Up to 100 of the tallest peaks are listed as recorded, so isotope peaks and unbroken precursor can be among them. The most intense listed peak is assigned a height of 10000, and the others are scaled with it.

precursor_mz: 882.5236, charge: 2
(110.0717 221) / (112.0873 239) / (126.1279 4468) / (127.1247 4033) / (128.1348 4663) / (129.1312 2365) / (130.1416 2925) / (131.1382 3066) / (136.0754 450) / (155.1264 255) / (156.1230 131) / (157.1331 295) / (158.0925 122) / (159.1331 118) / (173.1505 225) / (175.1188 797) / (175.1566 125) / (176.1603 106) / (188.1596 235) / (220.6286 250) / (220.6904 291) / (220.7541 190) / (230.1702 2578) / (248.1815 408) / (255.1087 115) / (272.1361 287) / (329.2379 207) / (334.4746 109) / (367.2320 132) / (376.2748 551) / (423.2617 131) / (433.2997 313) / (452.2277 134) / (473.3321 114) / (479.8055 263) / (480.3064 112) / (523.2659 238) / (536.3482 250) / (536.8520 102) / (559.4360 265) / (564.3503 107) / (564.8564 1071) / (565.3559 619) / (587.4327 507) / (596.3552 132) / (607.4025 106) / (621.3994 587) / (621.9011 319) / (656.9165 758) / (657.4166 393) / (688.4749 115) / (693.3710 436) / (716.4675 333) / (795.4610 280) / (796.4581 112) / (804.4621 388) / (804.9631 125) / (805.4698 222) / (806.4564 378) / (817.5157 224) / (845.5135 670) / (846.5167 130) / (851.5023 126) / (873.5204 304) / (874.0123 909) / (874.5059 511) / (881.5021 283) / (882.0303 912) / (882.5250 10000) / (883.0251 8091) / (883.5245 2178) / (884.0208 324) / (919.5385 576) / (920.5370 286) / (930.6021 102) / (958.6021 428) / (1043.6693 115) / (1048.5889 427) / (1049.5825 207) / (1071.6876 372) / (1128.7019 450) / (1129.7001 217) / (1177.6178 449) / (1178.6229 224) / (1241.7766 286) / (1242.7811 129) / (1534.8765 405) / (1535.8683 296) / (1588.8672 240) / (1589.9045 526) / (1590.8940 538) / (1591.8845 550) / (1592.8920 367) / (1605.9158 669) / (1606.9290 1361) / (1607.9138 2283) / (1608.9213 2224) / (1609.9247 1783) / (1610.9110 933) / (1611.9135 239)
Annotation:
| m/z | ion |
|---|---|
| 882.5250 | parent++ |
| 883.0251 | parent++ 13C |
| 128.1348 | reporter |
| 126.1279 | reporter |
| 127.1247 | reporter |
| 131.1382 | reporter |
| 130.1416 | reporter |
| 230.1702 | cleaved tag |
| 129.1312 | reporter |
| 883.5245 | parent++ 13C2 |
| 564.8564 | b6++ |
| 874.0123 | parent-NH3++ |
| 175.1188 | y1 |
| 656.9165 | b8++ |
| 845.5135 | b3 |
| 565.3559 | b6++ 13C |
| 621.3994 | b7++ |
| 919.5385 | y8 |
| 1589.9045 | b10 |
| 587.4327 | b1 |
| 136.0754 | immonium Y |
| 1128.7019 | b6 |
| 1177.6178 | y10 |
| 693.3710 | y6 |
| 958.6021 | b4 |
| 1048.5889 | y9 |
| 657.4166 | b8++ 13C |
| 806.4564 | y7 |
| 1071.6876 | b5 |
| 716.4675 | b2 |
| 884.0208 | parent++ 13C3 |
| 621.9011 | b7++ 13C |
| 873.5204 | parent-H2O++ |
| 272.1361 | y2-NH3 |
| 920.5370 | y8 13C |
| 1241.7766 | b7 |
| 795.4610 | b10++ |
| 559.4360 | a1 |
| 536.3482 | b5++ |
| 112.0873 | immonium R-NH3 |
| 523.2659 | y4 |
| 1178.6229 | y10 13C |
| 817.5157 | a3 |
| 1129.7001 | b6 13C |
| 452.2277 | y3 |
| 846.5167 | b3 13C |
| 1242.7811 | b7 13C |
| 158.0925 | y1-NH3 |
| 688.4749 | a2 |
| 930.6021 | a4 |
| 536.8520 | b5++ 13C |
Possible sequences: {"[TMT6plex]-K[TMT6plex]EELIGIAYNR": "very high, 99%"}
Modified residues: a TMT 6/10/11-plex tag on the N-terminus and a TMT 6/10/11-plex tag on K1 | Monoisotopic mass: 1763.0347 Da | Share of listed intensity explained: 75% | Backbone bonds with an ion: 9 of 10 | Precursor neutral mass: 1763.033 Da | Order taken from the database: Y9-N10

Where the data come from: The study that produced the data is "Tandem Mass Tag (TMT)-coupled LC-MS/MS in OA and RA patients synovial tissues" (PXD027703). The sample was taken from Homo sapiens. Sample details: run type: fraction series; material: synovial tissue; mixed groups: rheumatoid arthritis pools and osteoarthritis pools; extract: high pH reversed-phase peptide fraction. Protein digestion was performed with trypsin. Fragment spectra were generated by HCD and measured on Q Exactive.